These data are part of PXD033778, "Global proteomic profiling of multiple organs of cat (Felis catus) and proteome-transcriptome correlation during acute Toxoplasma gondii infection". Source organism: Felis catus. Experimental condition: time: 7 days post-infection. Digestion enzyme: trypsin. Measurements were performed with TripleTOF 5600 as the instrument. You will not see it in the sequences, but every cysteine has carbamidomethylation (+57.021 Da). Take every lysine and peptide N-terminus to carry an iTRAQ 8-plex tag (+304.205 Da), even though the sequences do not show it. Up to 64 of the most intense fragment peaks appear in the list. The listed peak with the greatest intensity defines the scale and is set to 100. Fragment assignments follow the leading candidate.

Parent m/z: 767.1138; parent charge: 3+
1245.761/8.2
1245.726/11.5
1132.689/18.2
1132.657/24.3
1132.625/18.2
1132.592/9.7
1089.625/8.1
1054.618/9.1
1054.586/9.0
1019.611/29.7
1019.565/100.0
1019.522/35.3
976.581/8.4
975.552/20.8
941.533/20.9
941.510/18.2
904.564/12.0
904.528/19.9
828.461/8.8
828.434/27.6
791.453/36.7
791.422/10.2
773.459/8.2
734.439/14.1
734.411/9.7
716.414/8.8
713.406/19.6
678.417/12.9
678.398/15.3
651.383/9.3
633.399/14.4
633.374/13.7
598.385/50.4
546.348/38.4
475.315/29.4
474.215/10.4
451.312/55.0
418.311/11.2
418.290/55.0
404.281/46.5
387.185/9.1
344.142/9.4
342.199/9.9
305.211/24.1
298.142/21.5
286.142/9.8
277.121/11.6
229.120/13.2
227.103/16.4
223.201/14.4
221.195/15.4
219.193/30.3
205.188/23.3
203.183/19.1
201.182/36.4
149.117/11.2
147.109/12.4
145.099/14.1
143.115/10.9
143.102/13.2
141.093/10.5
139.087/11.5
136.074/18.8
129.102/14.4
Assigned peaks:
451.312 y1 +K
598.385 y2 +F
713.406 y3 +D
828.434 y4 +D
941.533 y5 +L
1054.618 y6 +L
404.281 b1 +V
475.315 b2 +A
546.348 b3 +A
633.399 b4 +S
734.439 b5 +T
791.453 b6 +G
904.528 b7 +I
1019.565 b8 +D
1132.657 b9 +L
1245.726 b10 +L
716.414 b5-H2O
773.459 b6-H2O
342.199 int IDL
344.142 int LDD
387.185 int TGID
305.211 tag ion
Interpretation: VAASTGIDLLLLDDFK (0.99)
PTMs: only the fixed ones; Chemical formula: C91[13C]14H175N23[15N]2O31; Theoretical neutral mass: 2298.3296 Da; Error: -4.4 ppm; Share of listed intensity explained: 46%; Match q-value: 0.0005; Source protein: Calcium uniporter protein (MCU, A0ABI7YJ58); Organism: Felis catus; Precursor neutral mass: 2298.320 Da